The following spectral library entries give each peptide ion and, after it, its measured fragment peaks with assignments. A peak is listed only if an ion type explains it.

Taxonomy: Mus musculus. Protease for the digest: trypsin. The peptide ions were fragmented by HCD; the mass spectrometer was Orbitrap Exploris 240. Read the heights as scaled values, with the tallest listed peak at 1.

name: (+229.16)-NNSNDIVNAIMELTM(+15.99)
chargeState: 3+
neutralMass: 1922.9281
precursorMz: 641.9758
peaks:
- [166.0506, 0.267, "y1"]
- [186.0843, 0.088, "NA internal"]
- [261.0863, 0.103, "ME internal"]
- [267.0962, 0.168, "y2"]
- [285.1516, 0.064, "VNA internal"]
- [299.1661, 0.127, "NAI internal"]
- [458.2495, 0.081, "b2"]
- [545.2809, 0.090, "b3"]
- [659.3182, 0.103, "b4"]
- [757.3153, 0.072, "b5-NH3"]
- [774.3439, 1.000, "b5"]
- [887.4299, 0.297, "b6"]
Probability: 0.99

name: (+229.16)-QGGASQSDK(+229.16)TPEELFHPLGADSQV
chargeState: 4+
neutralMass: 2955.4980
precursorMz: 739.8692
peaks:
- [110.0698, 1.000, "immonium H"]
- [118.0847, 0.275, "y1"]
- [120.0791, 0.304, "immonium F"]
- [183.1464, 0.243, "PL-CO internal"]
- [199.1049, 0.089, "TP internal"]
- [211.1406, 0.165, "PL internal"]
- [216.0943, 0.125, "SQ internal"]
- [227.0992, 0.125, "PE internal"]
- [228.1310, 0.103, "y2-H2O"]
- [229.1147, 0.159, "y2-NH3"]
- [230.1663, 0.398, "whole tag"]
- [268.1614, 0.141, "PLG internal"]
- [339.1978, 0.105, "PLGA internal"]
- [357.1721, 0.092, "LGAD internal"]
- [358.2242, 0.141, "b1"]
- [398.2122, 0.082, "b2-NH3"]
- [454.2217, 0.328, "PLGAD internal"]
- [472.2655, 0.188, "b3"]
- [515.3058, 0.119, "a4"]
- [543.3018, 0.239, "b4"]
- [560.3158, 0.111, "SDK(+229.16) internal"]
- [612.3220, 0.133, "b5-H2O"]
- [630.3299, 0.124, "b5"]
- [659.3538, 0.226, "b9^2+"]
- [709.8743, 0.544, "b10^2+"]
- [724.3644, 0.117, "b16^3+"]
- [794.4077, 0.098, "b18^3+"]
- [822.9199, 0.233, "b12^2+"]
- [875.4327, 0.289, "b21^3+"]
- [878.4310, 0.092, "b13-H2O^2+"]
- [887.4404, 0.896, "b13^2+"]
- [935.4716, 0.112, "b14-NH3^2+"]
- [943.9799, 0.837, "b14^2+"]
- [960.4394, 0.363, "b8"]
- [1017.5148, 0.898, "b15^2+"]
- [1086.0450, 0.226, "b16^2+"]
Probability: 0.99

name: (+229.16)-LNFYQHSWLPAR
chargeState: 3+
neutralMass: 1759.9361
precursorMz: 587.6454
peaks:
- [110.0698, 1.000, "immonium H"]
- [112.0854, 0.034, "immonium R-NH3"]
- [120.0791, 0.324, "immonium F"]
- [136.0737, 0.681, "immonium Y"]
- [141.1004, 0.046, "PA-CO internal"]
- [158.0900, 0.042, "y1-NH3"]
- [159.0895, 0.026, "immonium W"]
- [169.0948, 0.070, "PA internal"]
- [175.1163, 0.249, "y1"]
- [197.1003, 0.021, "HS-CO internal"]
- [207.0842, 0.023, "HS-H2O internal"]
- [225.0950, 0.049, "HS internal"]
- [229.1260, 0.044, "y2-NH3"]
- [230.1665, 0.242, "whole tag"]
- [246.1198, 0.052, "SW-CO internal"]
- [246.1518, 0.021, "y2"]
- [274.1143, 0.083, "SW internal"]
- [315.2531, 0.059, "a1"]
- [326.1773, 0.253, "y3-NH3"]
- [343.2037, 0.213, "y3"]
- [343.2485, 0.125, "b1"]
- [411.1707, 0.037, "HSW internal"]
- [424.7222, 0.025, "y7-H2O^2+"]
- [429.2963, 0.037, "a2"]
- [439.2588, 0.029, "y4-NH3"]
- [456.2858, 0.116, "y4"]
- [457.2899, 0.523, "b2"]
- [508.2599, 0.024, "b6-NH3^2+"]
- [524.2526, 0.021, "HSWL internal"]
- [551.2792, 0.041, "b7-H2O^2+"]
- [560.2835, 0.061, "b7^2+"]
- [576.3621, 0.265, "a3"]
- [604.3559, 0.625, "b3"]
- [642.3620, 0.235, "y5"]
- [711.3788, 0.027, "y6-H2O"]
- [729.3915, 0.482, "y6"]
- [739.4224, 0.121, "a4"]
- [767.4152, 0.275, "b4"]
- [848.4370, 0.026, "y7-H2O"]
- [866.4483, 0.171, "y7"]
- [895.4718, 0.265, "b5"]
- [977.4862, 0.023, "y8-NH3"]
- [994.5071, 0.033, "y8"]
- [995.5119, 0.034, "y8 isotope"]
Probability: 0.99

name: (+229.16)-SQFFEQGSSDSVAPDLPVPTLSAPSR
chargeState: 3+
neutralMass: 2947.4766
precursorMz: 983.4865
peaks:
- [120.0790, 0.200, "immonium F"]
- [169.1308, 0.121, "PV-CO internal"]
- [175.1163, 0.060, "y1"]
- [181.0945, 0.053, "PT-H2O internal"]
- [185.0891, 0.097, "PS internal"]
- [197.1253, 0.066, "PV internal"]
- [199.1046, 0.051, "PT internal"]
- [203.0628, 0.074, "SD internal"]
- [211.1407, 0.049, "LP internal"]
- [213.0835, 0.530, "PD internal"]
- [230.1661, 0.174, "whole tag"]
- [272.0834, 0.113, "SSD-H2O internal"]
- [284.1195, 0.163, "APD internal"]
- [290.0937, 0.067, "SSD internal"]
- [298.1711, 0.061, "VPT internal"]
- [317.1967, 0.059, "b1"]
- [326.1658, 0.203, "PDL internal"]
- [342.1715, 0.142, "y3-NH3"]
- [359.1978, 0.157, "y3"]
- [414.7256, 0.052, "y8^2+"]
- [423.2173, 0.073, "PDLP internal"]
- [430.2339, 0.092, "y4"]
- [445.2536, 0.225, "b2"]
- [517.2643, 0.143, "y5"]
- [522.2841, 0.055, "PDLPV internal"]
- [564.3246, 0.100, "a3"]
- [592.3192, 0.604, "b3"]
- [630.3477, 0.122, "y6"]
- [711.3907, 0.126, "a4"]
- [731.3882, 0.060, "y7"]
- [739.3848, 0.619, "b4"]
- [811.4164, 0.061, "y8-NH3"]
- [828.4422, 0.803, "y8"]
- [840.4305, 0.151, "a5"]
- [868.4246, 0.700, "b5"]
- [927.5089, 0.085, "y9"]
- [968.4871, 0.108, "a6"]
- [996.4818, 0.446, "b6"]
- [1024.5599, 1.000, "y10"]
- [1053.5012, 0.222, "b7"]
- [1112.5366, 0.052, "a8"]
- [1137.6418, 0.459, "y11"]
- [1140.5323, 0.155, "b8"]
- [1227.5636, 0.060, "b9"]
- [1252.6700, 0.063, "y12"]
- [1253.6705, 0.067, "y12 isotope"]
- [1342.5863, 0.200, "b10"]
- [1349.7173, 0.668, "y13"]
- [1411.6075, 0.151, "b11-H2O"]
- [1420.7540, 0.181, "y14"]
- [1429.6199, 0.137, "b11"]
- [1528.6796, 0.069, "b12"]
- [1599.7168, 0.059, "b13"]
Probability: 0.99